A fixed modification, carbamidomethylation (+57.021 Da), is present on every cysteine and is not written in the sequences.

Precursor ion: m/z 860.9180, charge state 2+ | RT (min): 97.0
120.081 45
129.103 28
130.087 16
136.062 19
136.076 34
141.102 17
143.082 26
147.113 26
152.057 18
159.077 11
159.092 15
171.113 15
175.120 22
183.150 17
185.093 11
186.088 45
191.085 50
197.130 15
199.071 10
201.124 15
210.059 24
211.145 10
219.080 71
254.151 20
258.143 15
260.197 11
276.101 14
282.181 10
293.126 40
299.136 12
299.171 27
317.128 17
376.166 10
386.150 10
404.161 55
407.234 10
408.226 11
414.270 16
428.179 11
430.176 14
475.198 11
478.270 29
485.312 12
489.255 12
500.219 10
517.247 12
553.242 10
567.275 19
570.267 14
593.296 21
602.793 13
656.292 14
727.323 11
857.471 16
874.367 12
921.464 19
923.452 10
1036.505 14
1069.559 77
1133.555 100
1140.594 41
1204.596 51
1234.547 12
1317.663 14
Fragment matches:
| m/z | ion |
|---|---|
| 147.113 | y1 +K |
| 260.197 | y2 +I |
| 407.234 | y3 +M(+15.99) |
| 478.270 | y4 +A |
| 593.296 | y5 +D |
| 921.464 | y8 +SQI |
| 1036.505 | y9 +D |
| 1133.555 | y10 +P |
| 567.275 | y10++ |
| 1204.596 | y11 +A |
| 602.793 | y11++ |
| 1317.663 | y12 +I |
| 219.080 | b2 +SM |
| 276.101 | b3 +G |
| 404.161 | b4 +Q |
| 517.247 | b5 +I |
| 129.103 | y1-H2O |
| 130.087 | y1-NH3 |
| 414.270 | y4-CH4SO |
| 857.471 | y8-CH4SO |
| 1069.559 | y10-CH4SO |
| 1140.594 | y11-CH4SO |
| 386.150 | b4-H2O |
| 500.219 | b5-NH3 |
| 570.267 | b6-H2O |
| 191.085 | a2 |
| 376.166 | a4 |
| 186.088 | internal-GQ |
| 282.181 | internal-IAP |
| 299.171 | internal-GQI |
| 317.128 | internal-MGQ |
| 428.179 | internal-PDSQ |
| 656.292 | internal-PDSQID |
Best candidate: SMGQIAPDSQIDAM(+15.99)IK [99%]
Modifications: oxidation on M14 | Molecular formula: C71H121N19O26S2 | Monoisotopic mass: 1719.8172 Da | Share of listed intensity explained: 63% | Residues whose order the peaks leave open: S1-M2, S9-I11

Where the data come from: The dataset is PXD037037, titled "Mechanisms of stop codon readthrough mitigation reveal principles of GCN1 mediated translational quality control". Species listed for the study: Caenorhabditis elegans and Homo sapiens. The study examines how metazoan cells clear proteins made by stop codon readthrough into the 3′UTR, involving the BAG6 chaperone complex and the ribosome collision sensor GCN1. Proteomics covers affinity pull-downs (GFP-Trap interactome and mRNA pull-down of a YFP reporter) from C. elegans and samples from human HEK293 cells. Protein digestion was performed with trypsin. Instrument used: Q Exactive HF. Fragmentation used: HCD.